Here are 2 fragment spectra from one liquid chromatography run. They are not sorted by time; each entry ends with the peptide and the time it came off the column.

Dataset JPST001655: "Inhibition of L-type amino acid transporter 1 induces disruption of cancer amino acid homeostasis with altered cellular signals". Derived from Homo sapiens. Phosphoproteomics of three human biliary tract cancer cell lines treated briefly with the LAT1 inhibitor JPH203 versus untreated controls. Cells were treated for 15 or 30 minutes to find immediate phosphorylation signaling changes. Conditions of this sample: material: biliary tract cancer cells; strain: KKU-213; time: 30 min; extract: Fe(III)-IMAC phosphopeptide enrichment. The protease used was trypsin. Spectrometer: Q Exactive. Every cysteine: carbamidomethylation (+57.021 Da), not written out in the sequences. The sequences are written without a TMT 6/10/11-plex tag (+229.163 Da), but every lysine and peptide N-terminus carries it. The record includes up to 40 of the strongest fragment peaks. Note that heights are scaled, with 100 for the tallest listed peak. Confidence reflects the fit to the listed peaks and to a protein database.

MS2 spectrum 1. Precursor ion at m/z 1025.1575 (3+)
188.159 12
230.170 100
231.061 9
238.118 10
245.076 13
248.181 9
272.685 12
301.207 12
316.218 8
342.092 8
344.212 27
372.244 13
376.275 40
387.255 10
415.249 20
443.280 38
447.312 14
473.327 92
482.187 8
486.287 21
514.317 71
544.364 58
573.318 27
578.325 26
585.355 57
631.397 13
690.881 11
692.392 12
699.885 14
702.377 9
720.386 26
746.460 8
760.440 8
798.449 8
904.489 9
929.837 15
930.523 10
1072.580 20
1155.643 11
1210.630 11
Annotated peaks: y1 = 376.275, y2 = 473.327, y4 = 631.397, y5 = 760.440, y7 = 904.489, y9 = 1072.580, b1 = 344.212, b2 = 415.249, b3 = 486.287, b4 = 573.318, b5 = 720.386, b7 = 930.523, b5-H2O = 702.377, b9-H3PO4 = 1155.643, b9-H3PO4^2 = 578.325, b11-H3PO4^2 = 690.881, a1 = 316.218, a2 = 387.255, a5 = 692.392, intact tag = 230.170
Best hit: NAASFPLRS(ph)PQPVCS(ph)PAGSEGTPK
Reliability: 99%
RT (min): 65.3

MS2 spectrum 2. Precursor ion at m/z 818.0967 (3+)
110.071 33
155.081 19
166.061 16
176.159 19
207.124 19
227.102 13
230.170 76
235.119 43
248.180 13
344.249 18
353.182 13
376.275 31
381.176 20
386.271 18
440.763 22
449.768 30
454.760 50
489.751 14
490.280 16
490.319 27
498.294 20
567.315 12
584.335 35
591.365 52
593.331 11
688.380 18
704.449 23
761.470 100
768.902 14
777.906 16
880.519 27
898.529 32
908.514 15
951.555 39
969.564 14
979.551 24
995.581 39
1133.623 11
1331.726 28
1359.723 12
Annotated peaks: y1 = 376.275, y2 = 490.319, y3 = 591.365, y4 = 704.449, y5 = 761.470, y6 = 898.529, y6^2 = 449.768, y7 = 995.581, y7^2 = 498.294, y11^2 = 688.380, b1 = 386.271, y6-H2O = 880.519, y6-H2O^2 = 440.763, b3-H3PO4 = 584.335, b7-H3PO4 = 908.514, b7-H3PO4^2 = 454.760, b8-H3PO4 = 979.551, b8-H3PO4^2 = 490.280, b10-H3PO4 = 1133.623, b10-H3PO4^2 = 567.315, b12-H3PO4 = 1359.723, internal GP = 155.081, internal PH-CO = 207.124, internal PE = 227.102, internal PH = 235.119, internal PGPE = 381.176, H immonium = 110.071, intact tag = 230.170
Best hit: RES(ph)GPGIAPGPEPHGLTNK
Reliability: 99%
RT (min): 51.7